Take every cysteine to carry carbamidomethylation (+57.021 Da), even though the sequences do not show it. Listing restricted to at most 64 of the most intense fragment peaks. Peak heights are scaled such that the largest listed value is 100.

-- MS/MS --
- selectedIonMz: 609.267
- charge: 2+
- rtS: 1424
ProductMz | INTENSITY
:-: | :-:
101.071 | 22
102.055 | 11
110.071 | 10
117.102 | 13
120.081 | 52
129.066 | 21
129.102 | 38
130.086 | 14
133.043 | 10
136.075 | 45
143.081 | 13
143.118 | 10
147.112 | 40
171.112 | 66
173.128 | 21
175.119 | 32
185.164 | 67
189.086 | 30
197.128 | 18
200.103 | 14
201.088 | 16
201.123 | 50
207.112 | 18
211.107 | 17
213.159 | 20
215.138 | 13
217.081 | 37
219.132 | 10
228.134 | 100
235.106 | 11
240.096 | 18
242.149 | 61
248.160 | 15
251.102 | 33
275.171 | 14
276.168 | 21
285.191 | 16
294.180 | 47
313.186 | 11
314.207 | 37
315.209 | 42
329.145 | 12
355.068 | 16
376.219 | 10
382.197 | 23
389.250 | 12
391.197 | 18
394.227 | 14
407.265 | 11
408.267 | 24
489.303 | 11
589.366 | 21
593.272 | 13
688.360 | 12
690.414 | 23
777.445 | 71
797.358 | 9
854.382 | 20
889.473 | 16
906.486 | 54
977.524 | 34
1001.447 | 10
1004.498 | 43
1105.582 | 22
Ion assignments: y1 +K (147.112), y4 +ATG (376.219), y6 +GC (593.272), y8 +GF (797.358), y9 +G (854.382), y10 +F (1001.447), b2 +SE (217.081), y1-H2O (129.102), y1-NH3 (130.086), a2 (189.086), immonium E (102.055), immonium F (120.081), immonium C(cam) (133.043)
Best match: SEFGGFGCATGK
P(correct): 90%
Not ruled out: nothing close
Mods: only the fixed ones
Formula: C52H76N14O18S
Monoisotopic mass: 1216.5183 Da
Explained intensity: 18%
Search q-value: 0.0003
From protein: Histone-binding protein MSI1 (MSI1, O22467)
Protein positions: 104-115
Organism: Arabidopsis thaliana
Neutral mass: 1216.519 Da
Stretches of unproven order: S1-E2, G5-F6, G7-C8, A9-G11

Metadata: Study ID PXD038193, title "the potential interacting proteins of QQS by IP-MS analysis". Sample source (organism): Arabidopsis thaliana. Sample conditions: material: anthers; time: flower stage 12-15; genotype: QQS overexpression (35S:QQS-GFP); extract: anti-GFP immunoprecipitation. Protein cleavage by trypsin. Instrument: LTQ, HCD.